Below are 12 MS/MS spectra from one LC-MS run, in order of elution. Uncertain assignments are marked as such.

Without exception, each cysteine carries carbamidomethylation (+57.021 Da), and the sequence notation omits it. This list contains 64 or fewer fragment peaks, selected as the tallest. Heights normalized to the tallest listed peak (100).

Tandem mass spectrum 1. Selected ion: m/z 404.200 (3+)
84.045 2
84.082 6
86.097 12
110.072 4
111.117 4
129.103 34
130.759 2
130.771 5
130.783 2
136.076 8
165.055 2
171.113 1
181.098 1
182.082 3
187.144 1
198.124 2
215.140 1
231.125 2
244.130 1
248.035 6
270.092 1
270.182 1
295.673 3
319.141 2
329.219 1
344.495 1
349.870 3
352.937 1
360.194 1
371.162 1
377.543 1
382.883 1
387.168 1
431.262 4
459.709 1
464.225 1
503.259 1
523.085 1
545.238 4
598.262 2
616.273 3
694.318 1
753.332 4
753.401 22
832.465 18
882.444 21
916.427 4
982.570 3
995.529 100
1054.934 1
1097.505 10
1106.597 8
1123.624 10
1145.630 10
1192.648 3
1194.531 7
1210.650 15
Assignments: {"y1+ +Y": 182.082, "y2+ +H": 319.141, "y4+ +PE": 545.238, "y5+ +A": 616.273, "y6+ +H": 753.332, "y9+ +TDK": 1097.505, "b2+ +LT": 215.140, "y5-H2O+": 598.262, "a2+": 187.144, "immonium E-H2O": 84.045, "immonium K-NH3": 84.082, "immonium L/I": 86.097, "immonium H": 110.072, "immonium Y": 136.076}
Matches:
1. LTDKHAPEHY 0.90
Explained intensity: 17%; Protein match: Endothelin-converting enzyme-like 1 (ECEL1, O95672); Species: Homo sapiens; Residues the ladder does not order: D3-K4, P7-E8

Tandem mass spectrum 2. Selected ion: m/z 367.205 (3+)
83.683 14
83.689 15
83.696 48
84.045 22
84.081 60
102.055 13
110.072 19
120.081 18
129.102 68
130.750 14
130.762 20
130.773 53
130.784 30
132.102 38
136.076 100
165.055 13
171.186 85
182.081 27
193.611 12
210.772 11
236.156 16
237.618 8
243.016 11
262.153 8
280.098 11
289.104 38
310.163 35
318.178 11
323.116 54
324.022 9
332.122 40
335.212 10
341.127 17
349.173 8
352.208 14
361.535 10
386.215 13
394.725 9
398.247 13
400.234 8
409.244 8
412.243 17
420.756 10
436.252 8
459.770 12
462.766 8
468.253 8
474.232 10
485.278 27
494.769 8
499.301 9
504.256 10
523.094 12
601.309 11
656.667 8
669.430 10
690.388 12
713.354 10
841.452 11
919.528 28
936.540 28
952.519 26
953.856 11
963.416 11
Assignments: {"y1+ +Y": 182.081, "y4+ +GHK": 504.256, "y5+ +P": 601.309, "b3+ +TQR": 386.215, "b3++": 193.611, "b4+ +L": 499.301, "b8++": 459.770, "prec-NH3+++": 361.535, "immonium Q-NH3": 84.045, "immonium K-NH3": 84.081, "immonium H": 110.072, "immonium Y": 136.076}
Matches:
1. TQRLPGHKY 0.99
Explained intensity: 23%; Protein match: BTB/POZ domain-containing protein 3 (BTBD3, Q9Y2F9); Species: Homo sapiens; Residues the ladder does not order: T1-R3, G6-K8

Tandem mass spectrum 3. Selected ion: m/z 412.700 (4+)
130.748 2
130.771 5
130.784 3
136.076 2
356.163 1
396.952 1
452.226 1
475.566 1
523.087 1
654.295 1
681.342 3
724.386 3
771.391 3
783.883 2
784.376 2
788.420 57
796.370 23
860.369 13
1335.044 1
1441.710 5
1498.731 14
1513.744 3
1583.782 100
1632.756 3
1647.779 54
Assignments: {"y7+": 788.420, "y8++ +D": 452.226, "b6+": 860.369, "y7-NH3+": 771.391, "y12-NH3+": 1441.710, "b5-CH4SO+": 681.342, "b6-CH4SO+": 796.370, "prec+": 1647.779}
Matches:
1. [Acetyl]-M[Oxidation]QRRDDPAARMSR 0.60

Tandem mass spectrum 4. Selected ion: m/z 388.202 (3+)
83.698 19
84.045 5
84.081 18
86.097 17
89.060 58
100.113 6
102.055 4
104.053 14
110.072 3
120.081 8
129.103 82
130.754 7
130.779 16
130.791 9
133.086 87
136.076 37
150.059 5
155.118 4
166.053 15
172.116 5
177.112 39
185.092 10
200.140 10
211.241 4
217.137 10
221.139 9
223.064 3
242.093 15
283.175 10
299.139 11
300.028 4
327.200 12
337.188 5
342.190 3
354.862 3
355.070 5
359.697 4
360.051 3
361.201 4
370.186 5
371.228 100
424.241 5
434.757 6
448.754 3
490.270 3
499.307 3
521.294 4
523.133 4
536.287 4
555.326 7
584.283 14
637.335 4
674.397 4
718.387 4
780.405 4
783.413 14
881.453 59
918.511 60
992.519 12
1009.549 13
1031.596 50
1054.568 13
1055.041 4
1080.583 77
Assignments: {"y1+ +M[Oxidation]": 166.053, "y4+ +RIT": 536.287, "y5+ +T": 637.335, "b2+ +AK": 200.140, "b6+": 783.413, "b7++ +I": 448.754, "y1-CH4SO+": 102.055, "b8-H2O++": 490.270, "immonium K-NH3": 84.081, "immonium L/I": 86.097, "immonium M": 104.053, "immonium Y": 136.076}
Matches:
1. AKYYTRITM[Oxidation] 0.90
Explained intensity: 14%; Protein match: 26S proteasome non-ATPase regulatory subunit 12 (PSMD12, O00232); Species: Homo sapiens; Residues the ladder does not order: A1-K2

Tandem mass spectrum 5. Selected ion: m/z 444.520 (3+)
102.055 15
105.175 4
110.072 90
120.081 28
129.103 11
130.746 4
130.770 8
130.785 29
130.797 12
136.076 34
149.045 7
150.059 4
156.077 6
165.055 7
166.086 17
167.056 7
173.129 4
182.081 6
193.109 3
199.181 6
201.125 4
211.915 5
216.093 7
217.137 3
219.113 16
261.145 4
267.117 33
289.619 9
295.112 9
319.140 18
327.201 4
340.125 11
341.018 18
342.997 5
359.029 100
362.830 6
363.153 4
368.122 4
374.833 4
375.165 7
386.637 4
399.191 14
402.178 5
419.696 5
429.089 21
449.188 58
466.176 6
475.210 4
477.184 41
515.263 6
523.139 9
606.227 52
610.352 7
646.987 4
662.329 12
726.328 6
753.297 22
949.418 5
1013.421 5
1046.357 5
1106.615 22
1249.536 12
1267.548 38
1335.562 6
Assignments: {"y1+ +Y": 182.081, "y2+ +H": 319.140, "y3+ +M[Oxidation]": 466.176, "y5+ +FL": 726.328, "b3+ +HSD": 340.125, "b4+ +H": 477.184, "b5+ +E": 606.227, "b6+ +F": 753.297, "b8+ +LM[Oxidation]": 1013.421, "y3-CH4SO+": 402.178, "y4-CH4SO+": 515.263, "y5-CH4SO+": 662.329, "b8-CH4SO+": 949.418, "a4+": 449.188, "immonium E": 102.055, "immonium H": 110.072, "immonium F": 120.081, "immonium Y": 136.076}
Matches:
1. HSDHEFLM[Oxidation]HY 0.99
Explained intensity: 45%; Protein match: Arylsulfatase L (ARSL, P51690); Species: Homo sapiens; Residues the ladder does not order: H1-D3

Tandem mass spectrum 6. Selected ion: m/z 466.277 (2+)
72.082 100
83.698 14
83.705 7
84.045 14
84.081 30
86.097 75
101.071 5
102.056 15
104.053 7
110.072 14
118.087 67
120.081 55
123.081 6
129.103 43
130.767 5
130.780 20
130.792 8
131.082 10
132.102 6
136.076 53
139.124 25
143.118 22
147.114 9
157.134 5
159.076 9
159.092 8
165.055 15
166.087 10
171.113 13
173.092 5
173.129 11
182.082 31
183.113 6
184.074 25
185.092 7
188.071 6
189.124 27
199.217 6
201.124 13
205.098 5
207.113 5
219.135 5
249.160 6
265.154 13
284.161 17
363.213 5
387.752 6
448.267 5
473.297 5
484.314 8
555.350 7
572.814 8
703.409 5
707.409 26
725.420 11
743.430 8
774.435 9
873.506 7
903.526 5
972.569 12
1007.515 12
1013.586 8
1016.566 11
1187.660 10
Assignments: {"y1+ +V": 118.087, "y2+ +A": 189.124, "b4+": 484.314, "b5+ +A": 555.350, "b7+ +TS": 743.430, "y2-H2O+": 171.113, "b7-H2O+": 725.420, "b7-H2O++": 363.213, "immonium V": 72.082, "immonium E-H2O": 84.045, "immonium K-NH3": 84.081, "immonium L/I": 86.097, "immonium E": 102.056}
Matches:
1. KLLEATSAV 0.99
Explained intensity: 37%; Protein match: Renal cancer differentiation gene 1 protein (C4orf46, Q504U0); Species: Homo sapiens; Residues the ladder does not order: K1-E4, T6-S7

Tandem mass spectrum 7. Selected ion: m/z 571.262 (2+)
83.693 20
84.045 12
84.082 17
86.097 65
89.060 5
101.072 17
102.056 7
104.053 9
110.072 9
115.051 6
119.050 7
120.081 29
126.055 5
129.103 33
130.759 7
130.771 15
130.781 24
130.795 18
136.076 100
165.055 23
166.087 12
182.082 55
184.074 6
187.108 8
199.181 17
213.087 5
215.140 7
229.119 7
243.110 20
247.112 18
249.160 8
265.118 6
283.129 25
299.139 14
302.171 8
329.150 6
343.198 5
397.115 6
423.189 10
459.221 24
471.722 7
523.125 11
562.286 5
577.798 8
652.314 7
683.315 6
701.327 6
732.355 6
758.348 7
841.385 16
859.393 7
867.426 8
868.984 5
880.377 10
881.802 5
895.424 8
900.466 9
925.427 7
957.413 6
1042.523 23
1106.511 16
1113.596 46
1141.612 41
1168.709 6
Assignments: {"y1+ +Y": 182.082, "y2+ +T": 283.129, "b6+": 701.327, "b7+ +G": 758.348, "b8+ +T": 859.393, "y2-H2O+": 265.118, "y4-H2O+": 423.189, "b6-H2O+": 683.315, "b8-H2O+": 841.385, "b9-H2O++": 471.722, "immonium L/I": 86.097, "immonium H": 110.072, "immonium F": 120.081, "immonium Y": 136.076}
Matches:
1. ISHDTFGTTY 0.90
Explained intensity: 36%; Protein match: Ribosome production factor 2 homolog (RPF2, Q9H7B2); Species: Homo sapiens; Residues the ladder does not order: I1-F6

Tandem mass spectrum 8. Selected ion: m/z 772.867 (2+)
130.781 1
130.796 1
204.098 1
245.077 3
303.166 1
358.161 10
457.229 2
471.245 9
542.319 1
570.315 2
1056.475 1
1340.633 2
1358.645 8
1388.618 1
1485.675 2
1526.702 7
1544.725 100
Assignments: {"y12+": 1388.618, "b9+": 1056.475, "b12+ +GAR": 1340.633, "y4-H2O+": 471.245, "prec+": 1544.725}
Matches:
1. RPWAEGTEEGARW 0.90
Explained intensity: 74%; Protein match: Protein OS-9 (OS9, Q13438); Species: Homo sapiens; Residues the ladder does not order: P2-E9, G10-R12

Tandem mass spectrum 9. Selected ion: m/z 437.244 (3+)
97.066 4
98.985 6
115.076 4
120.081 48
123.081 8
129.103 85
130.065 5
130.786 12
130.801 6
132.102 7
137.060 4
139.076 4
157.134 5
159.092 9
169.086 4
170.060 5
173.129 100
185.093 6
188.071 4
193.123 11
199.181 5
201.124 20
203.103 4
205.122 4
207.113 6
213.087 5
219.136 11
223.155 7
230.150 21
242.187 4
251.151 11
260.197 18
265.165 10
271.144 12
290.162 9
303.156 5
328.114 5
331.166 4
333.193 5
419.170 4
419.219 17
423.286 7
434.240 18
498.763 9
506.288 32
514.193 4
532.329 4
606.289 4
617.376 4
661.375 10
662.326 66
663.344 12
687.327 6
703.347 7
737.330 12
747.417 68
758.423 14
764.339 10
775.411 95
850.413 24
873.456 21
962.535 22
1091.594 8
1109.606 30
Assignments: {"y1+ +L": 132.102, "y2+ +K": 260.197, "y8+": 962.535, "y9+ +F": 1109.606, "b2+ +SL": 201.124, "y2-H2O+": 242.187, "y9-H2O+": 1091.594, "b6-NH3++": 331.166, "a2+": 173.129, "immonium F": 120.081}
Matches:
1. SLFSDKQMIKL 0.90
Explained intensity: 26%; Protein match: DNA replication licensing factor MCM4 (MCM4, P33991); Species: Homo sapiens; Residues the ladder does not order: S1-L2, S4-I9

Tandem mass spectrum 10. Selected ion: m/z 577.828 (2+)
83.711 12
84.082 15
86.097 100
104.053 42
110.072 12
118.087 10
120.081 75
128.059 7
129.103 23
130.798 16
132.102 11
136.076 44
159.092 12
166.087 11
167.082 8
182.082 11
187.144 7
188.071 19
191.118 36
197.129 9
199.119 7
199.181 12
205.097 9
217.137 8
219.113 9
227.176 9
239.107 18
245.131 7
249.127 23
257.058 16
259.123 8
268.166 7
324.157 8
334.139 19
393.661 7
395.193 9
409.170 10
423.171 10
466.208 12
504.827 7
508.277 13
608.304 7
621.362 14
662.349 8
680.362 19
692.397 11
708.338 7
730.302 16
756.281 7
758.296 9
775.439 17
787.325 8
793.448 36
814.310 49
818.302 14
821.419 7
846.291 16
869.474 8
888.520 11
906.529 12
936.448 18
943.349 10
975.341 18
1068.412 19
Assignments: {"y1+ +V": 118.087, "y2+ +M": 249.127, "y8+": 869.474, "b7+": 680.362, "b8+ +L": 793.448, "b9+ +L": 906.529, "b2-H2O+": 197.129, "b3-H2O+": 268.166, "b7-H2O+": 662.349, "b8-H2O+": 775.439, "b9-H2O+": 888.520, "a2+": 187.144, "internal PPE": 324.157, "internal APPE": 395.193, "internal PPEAL": 508.277, "internal PPEALL": 621.362, "immonium L/I": 86.097, "immonium M": 104.053}
Matches:
1. LTAPPEALLMV 0.99
Explained intensity: 34%; Protein match: Nucleolar complex protein 4 homolog (NOC4L, Q9BVI4); Species: Homo sapiens; Residues the ladder does not order: L1-A3, P4-A7

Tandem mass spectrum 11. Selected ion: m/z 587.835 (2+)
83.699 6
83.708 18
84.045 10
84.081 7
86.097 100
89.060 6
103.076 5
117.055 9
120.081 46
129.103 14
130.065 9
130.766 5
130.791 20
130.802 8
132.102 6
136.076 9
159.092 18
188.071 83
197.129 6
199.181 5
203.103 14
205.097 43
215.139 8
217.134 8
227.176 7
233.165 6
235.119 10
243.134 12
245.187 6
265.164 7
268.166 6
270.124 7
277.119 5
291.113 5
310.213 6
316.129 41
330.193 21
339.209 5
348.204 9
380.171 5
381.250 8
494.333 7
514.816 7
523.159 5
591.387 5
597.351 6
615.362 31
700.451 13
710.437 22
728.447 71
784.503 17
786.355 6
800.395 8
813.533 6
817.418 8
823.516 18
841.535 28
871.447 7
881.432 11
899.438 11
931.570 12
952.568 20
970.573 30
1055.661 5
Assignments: {"y1+ +W": 205.097, "b2+ +HP": 235.119, "b3+ +L": 348.204, "b6+ +PGL": 615.362, "b7+ +I": 728.447, "b8+ +L": 841.535, "b9+ +E": 970.573, "y2-H2O+": 316.129, "b3-H2O+": 330.193, "b6-H2O+": 597.351, "b7-H2O+": 710.437, "b8-H2O+": 823.516, "b9-H2O+": 952.568, "a7+": 700.451, "a8+": 813.533, "internal LI-CO": 199.181, "internal LE-CO": 215.139, "internal LI": 227.176, "internal LE": 243.134, "internal LPG": 268.166, "internal LPGL": 381.250, "internal PGLIL": 494.333, "internal PLPGLI": 591.387, "immonium E-H2O": 84.045, "immonium L/I": 86.097, "immonium W": 159.092}
Matches:
1. HPLPGLILEW 0.99
Explained intensity: 57%; Protein match: DNA polymerase theta (POLQ, O75417); Species: Homo sapiens; Residues the ladder does not order: H1-P2, P4-L6

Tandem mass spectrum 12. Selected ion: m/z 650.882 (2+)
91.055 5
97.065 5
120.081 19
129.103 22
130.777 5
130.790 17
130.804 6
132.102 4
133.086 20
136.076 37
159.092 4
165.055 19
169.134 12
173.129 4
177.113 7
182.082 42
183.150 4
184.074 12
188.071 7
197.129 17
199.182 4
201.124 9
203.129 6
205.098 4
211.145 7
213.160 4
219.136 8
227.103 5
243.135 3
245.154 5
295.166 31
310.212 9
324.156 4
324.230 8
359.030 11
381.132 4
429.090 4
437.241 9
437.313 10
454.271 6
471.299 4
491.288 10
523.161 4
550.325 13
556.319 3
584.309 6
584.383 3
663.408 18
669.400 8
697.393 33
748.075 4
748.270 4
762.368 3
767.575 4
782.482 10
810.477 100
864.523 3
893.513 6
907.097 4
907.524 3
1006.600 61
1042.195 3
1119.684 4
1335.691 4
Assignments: {"y1+ +Y": 182.082, "y2+ +L": 295.166, "y4+ +PV": 491.288, "b5+": 584.309, "b6+ +I": 697.393, "b7+ +I": 810.477, "b8+ +P": 907.524, "b9+ +V": 1006.600, "b10+ +L": 1119.684, "a6+": 669.400, "a7+": 782.482, "internal PV-CO": 169.134, "internal PL-CO": 183.150, "internal PV": 197.129, "internal PL": 211.145, "internal VL": 213.160, "internal PE": 227.103, "internal IPV": 310.212, "internal PEP": 324.156, "internal PLI": 324.230, "internal PEPL": 437.241, "internal PLII": 437.313, "internal PEPLI": 550.325, "internal PEPLII": 663.408, "immonium F": 120.081, "immonium Y": 136.076}
Matches:
1. FPEPLIIPVLY 0.99
Explained intensity: 66%; Protein match: Bromodomain adjacent to zinc finger domain protein 1A (BAZ1A, Q9NRL2); Species: Homo sapiens; Residues the ladder does not order: F1-L5

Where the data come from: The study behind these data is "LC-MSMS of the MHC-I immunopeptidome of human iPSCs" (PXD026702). The sample originates from Homo sapiens. The study profiles MHC class I-presented peptides of human induced pluripotent stem cells to find pluripotency-associated peptides that could serve as shared tumor-specific antigens. Three iPSC lines were analysed either untreated or after interferon gamma treatment to raise MHC-I levels, each in two technical injections. There was no protease digestion in this experiment. The spectra were recorded on Q Exactive HF.